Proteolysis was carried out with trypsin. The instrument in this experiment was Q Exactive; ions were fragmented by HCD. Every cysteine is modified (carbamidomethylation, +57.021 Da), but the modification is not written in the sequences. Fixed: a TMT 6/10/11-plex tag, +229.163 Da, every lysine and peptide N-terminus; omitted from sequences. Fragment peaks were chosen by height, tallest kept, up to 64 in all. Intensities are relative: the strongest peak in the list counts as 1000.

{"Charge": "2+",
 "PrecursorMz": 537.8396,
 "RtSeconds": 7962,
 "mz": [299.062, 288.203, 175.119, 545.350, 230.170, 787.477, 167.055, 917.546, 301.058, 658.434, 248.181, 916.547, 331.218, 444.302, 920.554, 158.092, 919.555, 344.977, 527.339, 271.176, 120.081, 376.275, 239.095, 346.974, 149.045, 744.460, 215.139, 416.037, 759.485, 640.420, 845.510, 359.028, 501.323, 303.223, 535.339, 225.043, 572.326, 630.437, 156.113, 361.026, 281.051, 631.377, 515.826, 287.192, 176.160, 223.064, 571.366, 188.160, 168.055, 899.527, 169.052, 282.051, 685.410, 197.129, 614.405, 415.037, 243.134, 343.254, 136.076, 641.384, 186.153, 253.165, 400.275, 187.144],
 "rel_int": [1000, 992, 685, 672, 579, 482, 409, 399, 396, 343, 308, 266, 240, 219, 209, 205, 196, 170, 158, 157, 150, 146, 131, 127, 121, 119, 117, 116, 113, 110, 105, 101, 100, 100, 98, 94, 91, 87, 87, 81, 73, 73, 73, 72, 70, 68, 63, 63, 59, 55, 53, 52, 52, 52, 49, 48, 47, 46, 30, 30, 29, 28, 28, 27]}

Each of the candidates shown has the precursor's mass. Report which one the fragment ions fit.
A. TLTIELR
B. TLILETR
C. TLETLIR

A - TLTIELR.

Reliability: firm, 99%
Matched peaks:
| m/z | ion |
|---|---|
| 175.12 | y(1) +R |
| 288.20 | y(2) +L |
| 631.38 | y(5) +TIE |
| 744.46 | y(6) +L |
| 331.22 | b(1) +T |
| 444.30 | b(2) +L |
| 545.35 | b(3) +T |
| 658.43 | b(4) +I |
| 787.48 | b(5) +E |
| 158.09 | y(1)-NH3 |
| 271.18 | y(2)-NH3 |
| 527.34 | b(3)-H2O |
| 640.42 | b(4)-H2O |
| 303.22 | a(1) |
| 630.44 | a(4) |
| 759.49 | a(5) |
| 230.17 | tag ion |